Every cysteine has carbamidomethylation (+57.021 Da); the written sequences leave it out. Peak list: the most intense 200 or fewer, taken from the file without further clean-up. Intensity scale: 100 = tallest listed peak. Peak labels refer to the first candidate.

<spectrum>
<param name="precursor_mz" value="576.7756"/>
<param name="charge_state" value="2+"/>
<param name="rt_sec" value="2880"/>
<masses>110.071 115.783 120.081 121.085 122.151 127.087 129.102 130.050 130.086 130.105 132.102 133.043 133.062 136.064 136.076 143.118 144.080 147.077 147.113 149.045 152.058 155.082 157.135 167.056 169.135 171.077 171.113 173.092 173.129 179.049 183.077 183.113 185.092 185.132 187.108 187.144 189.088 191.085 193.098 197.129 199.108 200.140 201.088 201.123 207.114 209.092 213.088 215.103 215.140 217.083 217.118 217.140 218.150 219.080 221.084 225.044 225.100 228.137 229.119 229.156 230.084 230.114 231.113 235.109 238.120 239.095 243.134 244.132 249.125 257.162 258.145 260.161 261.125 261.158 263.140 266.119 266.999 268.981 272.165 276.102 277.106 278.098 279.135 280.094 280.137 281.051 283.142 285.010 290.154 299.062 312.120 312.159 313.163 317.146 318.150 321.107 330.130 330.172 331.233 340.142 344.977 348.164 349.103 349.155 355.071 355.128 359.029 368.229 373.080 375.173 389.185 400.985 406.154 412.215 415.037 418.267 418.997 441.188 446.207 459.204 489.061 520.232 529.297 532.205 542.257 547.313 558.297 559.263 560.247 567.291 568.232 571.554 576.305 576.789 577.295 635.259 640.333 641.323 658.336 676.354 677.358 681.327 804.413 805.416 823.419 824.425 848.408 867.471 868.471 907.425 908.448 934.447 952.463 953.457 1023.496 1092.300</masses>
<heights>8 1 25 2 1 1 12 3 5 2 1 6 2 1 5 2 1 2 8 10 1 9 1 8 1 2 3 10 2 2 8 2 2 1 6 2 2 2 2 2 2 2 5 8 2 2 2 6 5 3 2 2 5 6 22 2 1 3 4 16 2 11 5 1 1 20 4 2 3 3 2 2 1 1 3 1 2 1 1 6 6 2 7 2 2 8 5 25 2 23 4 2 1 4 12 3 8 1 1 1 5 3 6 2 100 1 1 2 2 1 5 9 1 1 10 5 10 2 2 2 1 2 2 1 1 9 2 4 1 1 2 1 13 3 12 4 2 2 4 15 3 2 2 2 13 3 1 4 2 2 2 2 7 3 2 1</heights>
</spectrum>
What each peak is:
y1+ +K	147.113
y2+ +A	218.150
y3+ +L	331.233
y4+ +S	418.267
y5+ +E	547.313
y6+ +E	676.354
y7+ +F	823.419
y7++	412.215
y8+ +E	952.463
y9+ +A	1023.496
b2+ +EA	201.088
b3+ +E	330.130
y1-H2O+	129.102
y1-NH3+	130.086
y2-H2O+	200.140
y2-NH3+	201.123
y5-H2O+	529.297
y6-H2O+	658.336
y7-H2O+	805.416
y8-H2O+	934.447
b2-H2O+	183.077
b3-H2O+	312.120
a2+	173.092
imm(F)	120.081
imm(F) M+1	121.085
y1-H2O+ M+1	130.105
y6+ M+1	677.358
y7+ M+1	824.425
Best candidate: EAEFEESLAK (confident, 99%)
Modified residues: none; Molecular formula: C50H77N11O20; Precursor mass error: +1.7 ppm; Matched intensity: 23%; Bonds covered: 9 of 9; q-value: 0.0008; Stretches of unproven order: none

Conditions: In terms of species, the sample is from Danio rerio. Conditions of this sample: material: gut; genotype: wild type. Protein digestion was performed with trypsin. Mass spectrometer: Orbitrap Exploris 480. Fragmentation method: HCD.